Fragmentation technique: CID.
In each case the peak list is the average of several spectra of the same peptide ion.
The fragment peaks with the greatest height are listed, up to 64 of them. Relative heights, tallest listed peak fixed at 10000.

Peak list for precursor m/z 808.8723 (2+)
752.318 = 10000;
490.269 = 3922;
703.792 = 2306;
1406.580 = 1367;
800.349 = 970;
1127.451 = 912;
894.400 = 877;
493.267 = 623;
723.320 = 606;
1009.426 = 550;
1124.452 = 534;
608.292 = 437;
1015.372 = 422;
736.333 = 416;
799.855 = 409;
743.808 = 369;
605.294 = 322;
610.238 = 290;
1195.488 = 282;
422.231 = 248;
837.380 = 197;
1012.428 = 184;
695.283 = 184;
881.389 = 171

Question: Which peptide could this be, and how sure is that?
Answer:
  LPPNADDGTMDPAFR (0.99)

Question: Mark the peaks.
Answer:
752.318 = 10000 y14^2;
490.269 = 3922 y4;
703.792 = 2306 y13^2;
1406.580 = 1367 y13;
800.349 = 970 precursor-17^2;
1127.451 = 912 b11;
894.400 = 877 y8;
493.267 = 623 b5;
723.320 = 606 b7;
1009.426 = 550 y9;
1124.452 = 534 y10;
608.292 = 437 b6;
1015.372 = 422 ?;
736.333 = 416 y6;
799.855 = 409 precursor-18^2;
743.808 = 369 y14-17^2;
605.294 = 322 y5;
610.238 = 290 PPNADD internal;
1195.488 = 282 y11;
422.231 = 248 b4;
837.380 = 197 y7;
1012.428 = 184 b10;
695.283 = 184 y13-17^2;
881.389 = 171 b9

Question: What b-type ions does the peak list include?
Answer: b4, b5, b6, b7, b9, b10 and b11.

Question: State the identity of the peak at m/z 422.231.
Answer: The peak at m/z 422.231 is assigned to b4, which represents the first 4 residues (LPPN), charge 1+.